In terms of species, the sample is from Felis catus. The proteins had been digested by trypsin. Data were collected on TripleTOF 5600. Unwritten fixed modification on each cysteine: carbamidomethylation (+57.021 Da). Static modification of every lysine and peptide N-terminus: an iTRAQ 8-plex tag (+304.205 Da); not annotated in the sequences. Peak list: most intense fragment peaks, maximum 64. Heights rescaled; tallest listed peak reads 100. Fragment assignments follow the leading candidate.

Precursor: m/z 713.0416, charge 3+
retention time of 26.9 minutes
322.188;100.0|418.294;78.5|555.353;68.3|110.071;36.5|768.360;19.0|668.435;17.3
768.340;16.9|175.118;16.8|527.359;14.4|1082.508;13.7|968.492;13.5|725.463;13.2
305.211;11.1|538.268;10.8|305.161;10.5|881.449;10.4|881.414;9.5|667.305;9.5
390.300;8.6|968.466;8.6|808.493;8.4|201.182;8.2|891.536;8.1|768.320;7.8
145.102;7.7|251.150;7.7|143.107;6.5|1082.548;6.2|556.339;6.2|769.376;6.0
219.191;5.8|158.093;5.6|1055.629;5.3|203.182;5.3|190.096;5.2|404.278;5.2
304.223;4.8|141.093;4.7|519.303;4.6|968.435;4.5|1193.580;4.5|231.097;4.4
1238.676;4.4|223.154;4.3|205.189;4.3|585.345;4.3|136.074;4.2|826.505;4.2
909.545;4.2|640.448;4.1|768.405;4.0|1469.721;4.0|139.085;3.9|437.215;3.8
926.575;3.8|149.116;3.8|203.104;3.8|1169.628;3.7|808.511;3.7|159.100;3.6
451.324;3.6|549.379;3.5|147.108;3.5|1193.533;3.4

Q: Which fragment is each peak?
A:
Imm-H: 110.071
y1-NH3: 158.093
y1: 175.118
int. TT: 203.104
int. HL-CO: 223.154
int. TE: 231.097
int. HL: 251.150
y2-NH3: 305.161
intact tag: 305.211
y2: 322.188
a1: 390.300
b1: 418.294
y3: 437.215
b7-H2O^2: 519.303
a2: 527.359
y4: 538.268
b2: 555.353
a3: 640.448
y5: 667.305
b3: 668.435
b4: 725.463
y6: 768.360
b5-H2O: 808.493
b5: 826.505
y7: 881.449
b6-H2O: 909.545
y8: 968.466
b7: 1055.629
y9: 1082.508
y10-NH3: 1193.533
b9-H2O: 1238.676

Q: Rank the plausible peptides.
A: LHLGTTQNSLTETDFR, 0.99